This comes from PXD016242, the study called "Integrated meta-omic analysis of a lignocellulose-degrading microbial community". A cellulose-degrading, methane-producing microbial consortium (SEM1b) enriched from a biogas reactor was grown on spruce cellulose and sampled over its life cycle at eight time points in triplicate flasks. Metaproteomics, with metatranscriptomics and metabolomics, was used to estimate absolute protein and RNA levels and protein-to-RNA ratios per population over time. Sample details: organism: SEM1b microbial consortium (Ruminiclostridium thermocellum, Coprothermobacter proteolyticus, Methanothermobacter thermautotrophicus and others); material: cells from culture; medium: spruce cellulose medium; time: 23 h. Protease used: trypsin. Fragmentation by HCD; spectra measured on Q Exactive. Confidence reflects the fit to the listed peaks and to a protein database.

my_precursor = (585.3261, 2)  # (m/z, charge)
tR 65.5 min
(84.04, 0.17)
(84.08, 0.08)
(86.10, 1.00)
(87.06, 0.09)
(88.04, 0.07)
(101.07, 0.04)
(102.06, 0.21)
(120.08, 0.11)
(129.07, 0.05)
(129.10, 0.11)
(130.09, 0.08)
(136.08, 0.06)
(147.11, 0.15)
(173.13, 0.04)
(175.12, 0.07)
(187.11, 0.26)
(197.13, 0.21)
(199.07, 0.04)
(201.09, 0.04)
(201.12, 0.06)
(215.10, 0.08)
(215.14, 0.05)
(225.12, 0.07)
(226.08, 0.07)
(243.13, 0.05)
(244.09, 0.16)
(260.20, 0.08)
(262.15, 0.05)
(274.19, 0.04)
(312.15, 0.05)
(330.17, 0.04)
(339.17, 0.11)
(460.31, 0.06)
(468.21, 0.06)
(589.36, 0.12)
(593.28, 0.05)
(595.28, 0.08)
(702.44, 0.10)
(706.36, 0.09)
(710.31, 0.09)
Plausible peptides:
* (pyro)-QINEIESLLK (confident, 99%)
Formula: C52H88N12O18; Theoretical neutral mass: 1168.6340 Da; Error: +3.2 ppm; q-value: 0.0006; Organism: Acetivibrio thermocellus
Fragment matches: a1 84.04, imm(K-17) 84.08, imm(L/I) 86.10, imm(N) 87.06, imm(Q) 101.07, imm(E) 102.06, y1-18 129.10, y1-17 130.09, y1 147.11, int(SL-28) 173.13, a2 197.13, int(SL) 201.12, int(EI-28) 215.14, b2 225.12, int(NE-18) 226.08, int(EI) 243.13, int(NE) 244.09, y2 260.20, int(IES-18) 312.15, int(IES) 330.17, b3 339.17, y4 460.31, b4 468.21, y5 589.36, y6 702.44